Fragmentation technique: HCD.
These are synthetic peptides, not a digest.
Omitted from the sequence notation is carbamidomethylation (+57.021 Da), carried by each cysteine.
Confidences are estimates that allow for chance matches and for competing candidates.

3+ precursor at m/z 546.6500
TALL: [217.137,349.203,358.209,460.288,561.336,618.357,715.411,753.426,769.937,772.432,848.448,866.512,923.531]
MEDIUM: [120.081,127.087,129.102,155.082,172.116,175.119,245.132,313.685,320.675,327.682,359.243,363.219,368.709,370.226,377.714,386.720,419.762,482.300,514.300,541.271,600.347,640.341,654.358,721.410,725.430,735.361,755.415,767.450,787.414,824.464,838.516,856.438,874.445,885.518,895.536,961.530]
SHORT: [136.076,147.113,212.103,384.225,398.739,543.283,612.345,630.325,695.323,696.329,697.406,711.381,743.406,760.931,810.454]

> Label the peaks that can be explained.
  127.087 internal GP-CO
  155.082 internal GP
  175.119 y1
  212.103 internal GPG
  320.675 b6²⁺
  349.203 y7-H2O²⁺
  358.209 y7²⁺
  359.243 y3
  377.714 y8-H2O²⁺
  386.720 y8²⁺
  460.288 y4
  541.271 internal PSREA
  561.336 y5
  600.347 y6-H2O
  612.345 a6
  618.357 y6
  640.341 b6
  654.358 internal PSREAL
  697.406 y7-H2O
  715.411 y7
  721.410 y14²⁺
  725.430 a7
  753.426 b7
  760.931 y15-H2O²⁺
  769.937 y15²⁺
  772.432 y8
  838.516 a8
  866.512 b8
  885.518 y9
  895.536 a9
  923.531 b9

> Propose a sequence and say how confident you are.
VPSREALLGPGTTAIR 99%

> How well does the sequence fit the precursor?
The calculated value is m/z 546.6493, and the resulting error is +1.3 ppm.

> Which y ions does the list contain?
y1, y3, y4, y5, y6, y7, y8, y9, y14 and y15.